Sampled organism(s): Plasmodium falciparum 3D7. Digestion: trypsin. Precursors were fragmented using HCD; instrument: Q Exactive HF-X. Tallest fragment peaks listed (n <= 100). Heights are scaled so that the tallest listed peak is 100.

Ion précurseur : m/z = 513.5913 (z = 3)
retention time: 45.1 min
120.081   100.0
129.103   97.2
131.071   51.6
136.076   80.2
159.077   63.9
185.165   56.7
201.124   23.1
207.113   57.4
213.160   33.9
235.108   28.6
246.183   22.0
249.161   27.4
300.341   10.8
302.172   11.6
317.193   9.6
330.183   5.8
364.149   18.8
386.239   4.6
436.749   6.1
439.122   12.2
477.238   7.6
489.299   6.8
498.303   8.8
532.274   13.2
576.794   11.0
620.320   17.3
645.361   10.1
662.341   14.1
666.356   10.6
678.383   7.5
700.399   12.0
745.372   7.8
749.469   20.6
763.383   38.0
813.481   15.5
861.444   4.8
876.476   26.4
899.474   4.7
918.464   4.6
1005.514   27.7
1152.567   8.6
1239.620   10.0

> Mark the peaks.
m/z 662.341: y5
m/z 763.383: y6 +T
m/z 876.476: y7 +L
m/z 1005.514: y8 +E
m/z 1152.567: y9 +F
m/z 576.794: y9^2+
m/z 1239.620: y10 +S
m/z 620.320: y10^2+
m/z 129.103: y1-H2O
m/z 386.239: y3-H2O
m/z 745.372: y6-H2O
m/z 159.077: a2
m/z 364.149: int(SFE)
m/z 477.238: int(EISF)
m/z 120.081: imm. F

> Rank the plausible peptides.
GEISFELTEEEKK
Confidence in the match: 99%
Not ruled out: nothing close